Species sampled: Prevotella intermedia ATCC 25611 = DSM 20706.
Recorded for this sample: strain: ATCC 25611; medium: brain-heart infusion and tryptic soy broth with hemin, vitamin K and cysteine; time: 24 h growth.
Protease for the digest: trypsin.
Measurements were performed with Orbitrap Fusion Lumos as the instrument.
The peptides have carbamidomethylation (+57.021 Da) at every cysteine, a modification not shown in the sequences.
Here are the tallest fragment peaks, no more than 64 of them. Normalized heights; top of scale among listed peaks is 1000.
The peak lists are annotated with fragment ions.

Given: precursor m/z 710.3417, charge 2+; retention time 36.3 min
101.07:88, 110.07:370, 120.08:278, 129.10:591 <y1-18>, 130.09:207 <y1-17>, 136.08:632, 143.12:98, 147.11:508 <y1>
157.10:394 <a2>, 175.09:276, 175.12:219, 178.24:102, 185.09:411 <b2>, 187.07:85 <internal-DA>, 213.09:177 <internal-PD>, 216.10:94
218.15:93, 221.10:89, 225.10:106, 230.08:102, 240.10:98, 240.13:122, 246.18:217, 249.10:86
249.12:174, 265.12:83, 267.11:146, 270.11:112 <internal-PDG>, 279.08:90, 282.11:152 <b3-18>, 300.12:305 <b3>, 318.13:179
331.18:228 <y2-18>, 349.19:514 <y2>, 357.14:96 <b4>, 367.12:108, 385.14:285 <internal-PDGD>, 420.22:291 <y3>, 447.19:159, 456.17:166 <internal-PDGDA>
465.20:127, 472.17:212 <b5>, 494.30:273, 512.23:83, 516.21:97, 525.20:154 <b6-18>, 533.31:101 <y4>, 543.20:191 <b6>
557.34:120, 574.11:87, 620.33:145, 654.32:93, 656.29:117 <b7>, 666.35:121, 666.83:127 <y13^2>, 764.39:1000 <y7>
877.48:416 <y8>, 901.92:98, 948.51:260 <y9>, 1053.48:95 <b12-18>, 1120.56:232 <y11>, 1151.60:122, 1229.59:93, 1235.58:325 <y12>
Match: SPDGDAIGSSLAW[+15.9949]K (prob. 0.90)
Formula: C61H94N16O23 | Theoretical neutral mass: 1418.6678 Da | Precursor mass error: +0.8 ppm | Backbone bonds with an ion: 11 of 13 | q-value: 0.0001 | Precursor neutral mass: 1418.669 Da